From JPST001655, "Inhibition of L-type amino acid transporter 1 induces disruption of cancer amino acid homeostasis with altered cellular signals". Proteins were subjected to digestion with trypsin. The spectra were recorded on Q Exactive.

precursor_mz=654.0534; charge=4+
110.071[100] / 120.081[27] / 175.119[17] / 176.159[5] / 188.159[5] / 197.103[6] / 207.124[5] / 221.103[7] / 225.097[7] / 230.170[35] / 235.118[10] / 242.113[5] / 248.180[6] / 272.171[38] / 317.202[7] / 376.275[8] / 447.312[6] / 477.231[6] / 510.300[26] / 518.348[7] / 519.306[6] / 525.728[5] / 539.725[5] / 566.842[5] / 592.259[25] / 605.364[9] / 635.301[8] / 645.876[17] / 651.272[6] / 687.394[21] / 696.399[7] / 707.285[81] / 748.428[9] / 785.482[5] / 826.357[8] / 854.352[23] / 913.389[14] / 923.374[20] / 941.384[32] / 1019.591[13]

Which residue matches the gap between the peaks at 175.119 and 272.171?
The separation is 97.052, consistent with proline (P) at residue mass 97.053.

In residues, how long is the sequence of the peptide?
Number of residues: 18.

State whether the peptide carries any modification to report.
Yes, the peptide has a TMT 6/10/11-plex tag on the N-terminus, carbamidomethylation on C2, oxidation on M8, a TMT 6/10/11-plex tag on K15 and phosphorylation on S16.

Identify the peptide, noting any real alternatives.
(tmt)-SC(cam)DDFSHM(ox)GTLPHSK(tmt)S(ph)PR, 0.95; alternatively (tmt)-SC(cam)DDFSHM(ox)GTLPHS(ph)K(tmt)SPR, 0.05

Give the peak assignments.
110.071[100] [immonium H] / 120.081[27] [immonium F] / 175.119[17] [y(1)] / 176.159[5] [unknown] / 188.159[5] [unknown] / 197.103[6] [internal-SH-CO] / 207.124[5] [internal-PH-CO] / 221.103[7] [unknown] / 225.097[7] [internal-SH] / 230.170[35] [whole tag] / 235.118[10] [internal-PH] / 242.113[5] [unknown] / 248.180[6] [unknown] / 272.171[38] [y(2)] / 317.202[7] [b(1)] / 376.275[8] [unknown] / 447.312[6] [unknown] / 477.231[6] [b(2)] / 510.300[26] [y(7)-H3PO4++] / 518.348[7] [unknown] / 519.306[6] [unknown] / 525.728[5] [unknown] / 539.725[5] [b(7)++] / 566.842[5] [y(8)-H3PO4++] / 592.259[25] [b(3)] / 605.364[9] [unknown] / 635.301[8] [unknown] / 645.876[17] [y(10)-H3PO4++] / 651.272[6] [unknown] / 687.394[21] [unknown] / 696.399[7] [unknown] / 707.285[81] [b(4)] / 748.428[9] [unknown] / 785.482[5] [y(5)-H3PO4] / 826.357[8] [a(5)] / 854.352[23] [b(5)] / 913.389[14] [a(6)] / 923.374[20] [b(6)-H2O] / 941.384[32] [b(6)] / 1019.591[13] [y(7)-H3PO4]

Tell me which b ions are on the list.
b1, b2, b3, b4, b5, b6 and b7.

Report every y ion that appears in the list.
y1 and y2.